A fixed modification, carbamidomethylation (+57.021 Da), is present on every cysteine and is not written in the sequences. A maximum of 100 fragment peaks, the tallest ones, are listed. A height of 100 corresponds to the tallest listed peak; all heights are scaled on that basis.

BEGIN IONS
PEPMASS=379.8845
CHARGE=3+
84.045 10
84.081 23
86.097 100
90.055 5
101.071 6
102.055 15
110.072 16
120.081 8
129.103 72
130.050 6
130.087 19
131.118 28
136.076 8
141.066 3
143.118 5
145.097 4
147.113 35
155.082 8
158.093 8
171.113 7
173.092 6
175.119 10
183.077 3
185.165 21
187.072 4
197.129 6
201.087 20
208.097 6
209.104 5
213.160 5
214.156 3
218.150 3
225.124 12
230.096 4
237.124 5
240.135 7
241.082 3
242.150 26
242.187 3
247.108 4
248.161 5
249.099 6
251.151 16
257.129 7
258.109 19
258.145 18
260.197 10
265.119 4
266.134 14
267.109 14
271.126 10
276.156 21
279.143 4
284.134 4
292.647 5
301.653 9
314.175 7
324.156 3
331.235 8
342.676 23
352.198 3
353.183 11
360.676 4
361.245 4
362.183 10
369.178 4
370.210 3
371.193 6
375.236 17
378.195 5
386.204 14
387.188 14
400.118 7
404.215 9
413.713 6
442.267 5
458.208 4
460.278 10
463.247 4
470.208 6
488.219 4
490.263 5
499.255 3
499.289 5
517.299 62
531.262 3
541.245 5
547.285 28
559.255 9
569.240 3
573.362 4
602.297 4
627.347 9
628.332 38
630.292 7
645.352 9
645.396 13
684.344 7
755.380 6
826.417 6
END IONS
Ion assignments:
* 175.119 = y1 +R
* 375.236 = y3 +SL
* 490.263 = y4 +N(deam)
* 547.285 = y5 +G
* 684.344 = y6 +H
* 342.676 = y6++
* 755.380 = y7 +A
* 378.195 = y7++
* 826.417 = y8 +A
* 413.713 = y8++
* 463.247 = y9++ +V
* 213.160 = b2 +VI
* 158.093 = y1-NH3
* 237.124 = y4-NH3++
* 185.165 = a2
* 242.150 = int(VAA)
* 86.097 = imm L/I
* 110.072 = imm H
Interpretation: VIVAAHGN(deam)SLR
Confidence: 0.99
Modified residues: deamidation on N8
Formula: C49H84N16O15
Monoisotopic mass: 1136.6302 Da
Mass error: +1.3 ppm
Share of listed intensity explained: 26%
Backbone bonds with an ion: 8 of 10
Neutral mass: 1136.632 Da
Residues the ladder does not order: V1-I2, S9-L10

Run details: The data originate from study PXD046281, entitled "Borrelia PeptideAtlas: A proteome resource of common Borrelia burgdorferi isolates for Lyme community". Sample organism: Borreliella burgdorferi. Conditions of this sample: run type: fraction series; strain: B31-5A4; extract: total proteome, high pH reversed-phase fractionation; fraction: fraction 9.